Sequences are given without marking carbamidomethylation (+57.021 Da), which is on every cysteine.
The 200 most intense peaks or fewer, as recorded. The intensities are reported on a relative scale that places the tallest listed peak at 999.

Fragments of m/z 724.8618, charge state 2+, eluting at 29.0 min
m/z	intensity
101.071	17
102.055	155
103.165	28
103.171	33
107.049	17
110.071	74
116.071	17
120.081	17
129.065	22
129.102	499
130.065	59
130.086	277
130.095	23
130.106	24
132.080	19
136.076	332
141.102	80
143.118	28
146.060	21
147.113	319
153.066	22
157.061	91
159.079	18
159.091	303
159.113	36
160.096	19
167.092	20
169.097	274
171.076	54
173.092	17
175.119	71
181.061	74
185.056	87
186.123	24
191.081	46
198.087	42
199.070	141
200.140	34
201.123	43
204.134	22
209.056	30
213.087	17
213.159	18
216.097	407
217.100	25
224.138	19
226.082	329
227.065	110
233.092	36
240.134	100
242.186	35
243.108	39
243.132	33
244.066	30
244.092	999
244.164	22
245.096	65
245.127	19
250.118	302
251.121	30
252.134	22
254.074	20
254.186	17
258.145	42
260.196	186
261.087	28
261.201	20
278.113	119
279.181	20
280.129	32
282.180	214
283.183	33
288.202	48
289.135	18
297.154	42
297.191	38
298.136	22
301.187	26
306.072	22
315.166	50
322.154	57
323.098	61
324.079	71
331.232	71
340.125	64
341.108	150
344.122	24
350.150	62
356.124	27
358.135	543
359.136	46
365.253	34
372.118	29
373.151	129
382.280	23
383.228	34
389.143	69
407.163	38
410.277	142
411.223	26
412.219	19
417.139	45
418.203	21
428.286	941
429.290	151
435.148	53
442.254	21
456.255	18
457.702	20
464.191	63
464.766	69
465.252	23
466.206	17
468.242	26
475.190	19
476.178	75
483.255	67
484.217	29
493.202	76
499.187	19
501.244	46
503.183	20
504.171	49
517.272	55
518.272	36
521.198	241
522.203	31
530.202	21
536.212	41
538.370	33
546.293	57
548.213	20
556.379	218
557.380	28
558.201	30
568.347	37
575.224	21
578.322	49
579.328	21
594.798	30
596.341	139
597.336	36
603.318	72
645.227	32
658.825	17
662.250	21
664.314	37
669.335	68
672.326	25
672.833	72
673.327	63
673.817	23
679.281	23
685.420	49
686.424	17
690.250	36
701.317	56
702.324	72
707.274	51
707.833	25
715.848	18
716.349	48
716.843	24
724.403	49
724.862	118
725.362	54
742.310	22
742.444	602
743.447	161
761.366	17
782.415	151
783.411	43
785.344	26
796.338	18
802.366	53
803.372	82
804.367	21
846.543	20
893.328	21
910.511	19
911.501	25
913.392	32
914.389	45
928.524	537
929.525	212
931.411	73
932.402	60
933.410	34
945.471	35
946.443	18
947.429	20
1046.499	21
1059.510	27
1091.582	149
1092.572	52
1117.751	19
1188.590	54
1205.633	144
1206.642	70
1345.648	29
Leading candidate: NENYWGEKPAIK
P(correct): 0.99
Runners-up: none
Mods: none
Monoisotopic mass: 1447.7096 Da
Precursor mass error: -0.4 ppm
Backbone bonds with an ion: 10 of 11
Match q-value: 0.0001
Source protein: Nickel-binding periplasmic protein (nikA, P33590)
Organism: Escherichia coli
Order not fixed by the main ion series: N1-E2
Matched peaks:
- y1, 147.11
- y2, 260.20
- y3, 331.23
- y4, 428.29
- y5, 556.38
- y6, 685.42
- y7, 742.44
- y8, 928.52
- y8++, 464.77
- y9, 1091.58
- y9++, 546.29
- y10, 1205.63
- y10++, 603.32
- b2, 244.09
- b3, 358.14
- b4, 521.20
- b5, 707.27
- y1-H2O, 129.10
- y1-NH3, 130.09
- y2-H2O, 242.19
- y4-H2O, 410.28
- y8-H2O, 910.51
- y8-NH3, 911.50
- y8-NH3++, 456.26
- b2-H2O, 226.08
- b2-NH3, 227.07
- b3-H2O, 340.13
- b3-NH3, 341.11
- b4-H2O, 503.18
- b4-NH3, 504.17
- b5-NH3, 690.25
- a2, 216.10
- a4, 493.20
- a5, 679.28
- precursor-H2O++, 715.85
- precursor-NH3++, 716.35
- precursor++, 724.86
- internal PA-CO, 141.10
- internal PA, 169.10
- internal EK-H2O, 240.13
- internal NY-CO, 250.12
- internal EK, 258.15
- internal NY, 278.11
- internal PAI, 282.18
- internal GEK-H2O, 297.15
- internal KPA, 297.19
- internal GEK, 315.17
- internal YW-CO, 322.15
- internal YW, 350.15
- internal WGE, 373.15
- internal GEKP, 412.22
- internal NYW, 464.19
- internal WGEK, 501.24
- internal YWGE, 536.21
- immonium E, 102.06
- immonium Y, 136.08
- immonium W, 159.09
- immonium W isotope, 160.10
- a2 isotope, 217.10
- b2 isotope, 245.10
- internal NY-CO isotope, 251.12
- y2 isotope, 261.20
- internal PAI isotope, 283.18
- b3 isotope, 359.14
- y4 isotope, 429.29
- b4 isotope, 522.20
- y5 isotope, 557.38
- y6 isotope, 686.42
- precursor++ isotope, 725.36
- y7 isotope, 743.45
- y8 isotope, 929.53
- y10 isotope, 1206.64

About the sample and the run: Sampled organism(s): Escherichia coli. Proteolysis was carried out with trypsin. Mass spectrometer Q Exactive, fragmentation HCD.